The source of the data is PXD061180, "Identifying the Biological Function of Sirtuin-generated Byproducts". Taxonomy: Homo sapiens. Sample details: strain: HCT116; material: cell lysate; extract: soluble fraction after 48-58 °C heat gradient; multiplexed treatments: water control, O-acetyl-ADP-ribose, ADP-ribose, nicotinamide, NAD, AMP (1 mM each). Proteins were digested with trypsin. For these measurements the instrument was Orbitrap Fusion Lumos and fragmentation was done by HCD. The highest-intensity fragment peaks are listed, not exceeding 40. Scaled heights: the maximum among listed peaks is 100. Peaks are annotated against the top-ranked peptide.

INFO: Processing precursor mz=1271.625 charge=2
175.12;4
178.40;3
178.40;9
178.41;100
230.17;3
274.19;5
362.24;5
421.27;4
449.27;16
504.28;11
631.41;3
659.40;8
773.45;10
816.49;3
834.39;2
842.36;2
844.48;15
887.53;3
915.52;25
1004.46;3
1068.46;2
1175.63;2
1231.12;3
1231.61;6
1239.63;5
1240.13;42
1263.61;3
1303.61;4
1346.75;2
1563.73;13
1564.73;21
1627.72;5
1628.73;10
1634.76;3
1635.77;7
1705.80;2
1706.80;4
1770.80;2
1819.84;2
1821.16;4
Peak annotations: 175.12: y1, 274.19: y2, 504.28: y4, 834.39: y7, 1068.46: y9, 1627.72: y14, 362.24: b1, 449.27: b2, 659.40: b4, 773.45: b5, 844.48: b6, 915.52: b7, 1175.63: b9, 1004.46: y9-CH4SO, 1303.61: y12-CH4SO, 1563.73: y14-CH4SO, 1634.76: y15-CH4SO, 1705.80: y16-CH4SO, 1819.84: y17-CH4SO, 421.27: a2, 631.41: a4, 816.49: a6, 887.53: a7, 1239.63: precursor-CH4SO++, 1564.73: y14-CH4SO isotope, 1628.73: y14 isotope, 1706.80: y16-CH4SO isotope
Suggested sequence: [TMTpro]-GSPLNAAPYGIESM[Oxidation]SQDTEVR
Match confidence: confident, 99%
Other contenders: none close
Modifications: a TMTpro tag on the N-terminus and oxidation on M14 | Monoisotopic mass: 2541.2342 Da | Share of listed intensity explained: 50% | Bond coverage: 12 of 20 | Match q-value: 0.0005 | Protein: Tyrosine-protein phosphatase non-receptor type 1 (PTPN1, P18031) | Location: 351-371 | Species: Homo sapiens | Precursor neutral mass: 2541.235 Da